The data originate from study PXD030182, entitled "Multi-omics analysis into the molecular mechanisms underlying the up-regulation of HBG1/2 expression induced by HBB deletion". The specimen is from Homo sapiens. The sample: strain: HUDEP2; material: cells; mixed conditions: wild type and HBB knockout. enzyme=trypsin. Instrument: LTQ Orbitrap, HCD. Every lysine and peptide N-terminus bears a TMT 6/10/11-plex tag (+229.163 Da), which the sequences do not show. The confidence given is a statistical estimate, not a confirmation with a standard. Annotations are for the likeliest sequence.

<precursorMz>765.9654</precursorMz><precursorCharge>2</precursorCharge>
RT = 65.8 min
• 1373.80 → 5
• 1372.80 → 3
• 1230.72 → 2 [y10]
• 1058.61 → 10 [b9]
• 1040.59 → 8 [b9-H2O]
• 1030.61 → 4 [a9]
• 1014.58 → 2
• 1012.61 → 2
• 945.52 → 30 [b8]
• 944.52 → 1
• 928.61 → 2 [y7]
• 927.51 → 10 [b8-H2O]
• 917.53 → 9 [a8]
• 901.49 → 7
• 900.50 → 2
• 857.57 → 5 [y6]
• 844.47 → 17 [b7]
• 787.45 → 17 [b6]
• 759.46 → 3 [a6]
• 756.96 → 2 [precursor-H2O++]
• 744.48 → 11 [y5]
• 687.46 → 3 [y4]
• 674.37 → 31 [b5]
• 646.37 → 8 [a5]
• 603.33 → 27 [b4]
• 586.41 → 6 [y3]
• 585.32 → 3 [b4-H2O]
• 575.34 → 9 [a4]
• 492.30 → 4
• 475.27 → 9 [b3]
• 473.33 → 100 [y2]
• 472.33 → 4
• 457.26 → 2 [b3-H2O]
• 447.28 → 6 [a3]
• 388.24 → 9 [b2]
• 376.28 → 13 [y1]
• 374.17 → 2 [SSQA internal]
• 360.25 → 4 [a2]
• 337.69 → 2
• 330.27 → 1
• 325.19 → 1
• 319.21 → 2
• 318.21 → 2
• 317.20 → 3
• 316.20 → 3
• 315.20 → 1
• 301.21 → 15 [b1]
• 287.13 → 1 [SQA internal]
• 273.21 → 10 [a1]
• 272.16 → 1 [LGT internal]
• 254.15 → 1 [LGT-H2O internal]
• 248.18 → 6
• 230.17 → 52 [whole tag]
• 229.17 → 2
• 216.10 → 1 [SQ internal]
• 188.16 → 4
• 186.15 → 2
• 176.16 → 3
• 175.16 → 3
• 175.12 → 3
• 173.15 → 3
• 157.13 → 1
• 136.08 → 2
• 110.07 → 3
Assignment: ASSQALGTIPK (confidence 99%)
Elemental formula: C62[13C]8H121N15[15N]2O20; Bond coverage: 10 of 10; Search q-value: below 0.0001; Protein match: Microspherule protein 1 (MCRS1, Q96EZ8); Residues: 34-44; Observed mass: 1529.916 Da; Order not fixed by the main ion series: none